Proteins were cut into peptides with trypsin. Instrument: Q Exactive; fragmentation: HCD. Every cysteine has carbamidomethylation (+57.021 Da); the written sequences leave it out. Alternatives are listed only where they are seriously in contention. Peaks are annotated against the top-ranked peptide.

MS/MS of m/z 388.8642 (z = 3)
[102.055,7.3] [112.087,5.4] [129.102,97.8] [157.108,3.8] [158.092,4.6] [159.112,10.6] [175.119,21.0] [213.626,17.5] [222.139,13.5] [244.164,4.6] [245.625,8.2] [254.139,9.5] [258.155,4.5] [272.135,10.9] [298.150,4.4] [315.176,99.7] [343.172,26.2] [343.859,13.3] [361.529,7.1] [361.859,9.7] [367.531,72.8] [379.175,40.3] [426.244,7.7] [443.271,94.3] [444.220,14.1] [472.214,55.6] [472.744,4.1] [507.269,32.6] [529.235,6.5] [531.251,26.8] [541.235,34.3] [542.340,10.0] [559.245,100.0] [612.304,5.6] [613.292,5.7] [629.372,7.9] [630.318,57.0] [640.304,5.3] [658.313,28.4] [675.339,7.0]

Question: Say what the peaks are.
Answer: 175.119 (y1), 379.175 (y3), 507.269 (y4), 254.139 (y4^2), 272.135 (b2), 343.172 (b3), 472.214 (b4), 559.245 (b5), 658.313 (b6), 157.108 (y1-H2O), 158.092 (y1-NH3), 258.155 (y2-CH4SO), 443.271 (y4-CH4SO), 222.139 (y4-CH4SO^2), 245.625 (y4-NH3^2), 542.340 (y5-CH4SO), 629.372 (y6-CH4SO), 541.235 (b5-H2O), 640.304 (b6-H2O), 315.176 (a3), 444.220 (a4), 531.251 (a5), 630.318 (a6), 367.531 (p-CH4SO^3), 102.055 (immonium E), 112.087 (immonium R-NH3)

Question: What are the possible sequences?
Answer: RN(deam)AESVKGM(ox)R
Confidence in the match: 99%
Other possibilities: -

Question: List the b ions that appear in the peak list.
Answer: b2, b3, b4, b5 and b6.